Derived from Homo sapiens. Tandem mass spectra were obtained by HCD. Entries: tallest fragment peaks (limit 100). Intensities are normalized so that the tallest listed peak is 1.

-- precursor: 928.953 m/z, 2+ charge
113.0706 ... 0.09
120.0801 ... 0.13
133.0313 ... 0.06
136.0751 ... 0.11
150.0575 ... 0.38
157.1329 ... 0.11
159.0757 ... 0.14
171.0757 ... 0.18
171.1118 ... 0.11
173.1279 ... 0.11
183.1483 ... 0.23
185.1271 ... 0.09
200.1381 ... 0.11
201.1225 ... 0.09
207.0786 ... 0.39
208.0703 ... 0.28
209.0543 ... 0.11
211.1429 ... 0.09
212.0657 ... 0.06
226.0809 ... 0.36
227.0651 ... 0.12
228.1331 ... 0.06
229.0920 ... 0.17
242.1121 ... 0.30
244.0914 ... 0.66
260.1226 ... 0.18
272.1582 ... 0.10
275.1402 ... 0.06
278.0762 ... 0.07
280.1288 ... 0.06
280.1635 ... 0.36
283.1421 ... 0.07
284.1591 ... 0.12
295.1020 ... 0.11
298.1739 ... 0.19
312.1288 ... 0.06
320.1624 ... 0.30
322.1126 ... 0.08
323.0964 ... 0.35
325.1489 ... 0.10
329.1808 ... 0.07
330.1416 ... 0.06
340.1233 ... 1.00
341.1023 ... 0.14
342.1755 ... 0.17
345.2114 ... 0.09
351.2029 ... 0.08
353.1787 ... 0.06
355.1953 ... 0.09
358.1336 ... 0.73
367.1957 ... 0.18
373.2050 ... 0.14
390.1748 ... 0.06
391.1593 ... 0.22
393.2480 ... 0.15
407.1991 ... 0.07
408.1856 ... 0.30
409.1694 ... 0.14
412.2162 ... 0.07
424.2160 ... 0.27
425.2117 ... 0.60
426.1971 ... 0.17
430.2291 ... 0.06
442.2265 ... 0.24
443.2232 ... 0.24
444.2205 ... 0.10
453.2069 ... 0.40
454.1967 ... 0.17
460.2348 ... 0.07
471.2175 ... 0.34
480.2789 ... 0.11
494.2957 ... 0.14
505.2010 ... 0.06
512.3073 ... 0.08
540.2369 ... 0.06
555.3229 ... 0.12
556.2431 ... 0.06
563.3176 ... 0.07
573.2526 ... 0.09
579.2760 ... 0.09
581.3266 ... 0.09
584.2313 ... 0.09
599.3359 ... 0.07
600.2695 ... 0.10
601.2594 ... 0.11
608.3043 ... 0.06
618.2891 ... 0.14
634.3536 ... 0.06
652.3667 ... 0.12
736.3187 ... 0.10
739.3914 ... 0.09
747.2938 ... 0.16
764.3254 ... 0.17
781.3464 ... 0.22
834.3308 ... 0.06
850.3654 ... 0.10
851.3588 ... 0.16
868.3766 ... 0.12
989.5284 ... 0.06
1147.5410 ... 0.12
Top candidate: ENNIFYSPISITSALGM
P(correct): 0.99
Also possible: none
Mods: none; Molecular formula: C83H129N19O27S; Backbone bonds with an ion: 10 of 16; Precursor neutral mass: 1855.891 Da; Residues whose order the peaks leave open: E1-N2, P8-I11, T12-A14
Labelled peaks:
y1 +M: 150.0575
y2 +G: 207.0786
y3 +L: 320.1624
y6 +TSA: 579.2760
y10: 989.5284
b2 +EN: 244.0914
b3 +N: 358.1336
b4 +I: 471.2175
b5 +F: 618.2891
b6 +Y: 781.3464
b7 +S: 868.3766
b2-H2O: 226.0809
b2-NH3: 227.0651
b3-H2O: 340.1233
b4-H2O: 453.2069
b5-H2O: 600.2695
b5-NH3: 601.2594
b6-NH3: 764.3254
b7-H2O: 850.3654
b7-NH3: 851.3588
b10-H2O: 1147.5410
a3: 330.1416
a4: 443.2232
int AL-CO: 157.1329
int SA: 159.0757
int LG: 171.1118
int IS-CO: 173.1279
int PI-CO: 183.1483
int AL: 185.1271
int NI-CO: 200.1381
int IS: 201.1225
int PI: 211.1429
int NI: 228.1331
int NN: 229.0920
int TSA-H2O: 242.1121
int TSA: 260.1226
int SAL: 272.1582
int SPI-H2O: 280.1635
int SPI: 298.1739
int SALG: 329.1808
int NNI: 342.1755
int ITSA: 373.2050
int PISIT: 512.3073
int PISITS: 599.3359
Imm-F: 120.0801
Imm-Y: 136.0751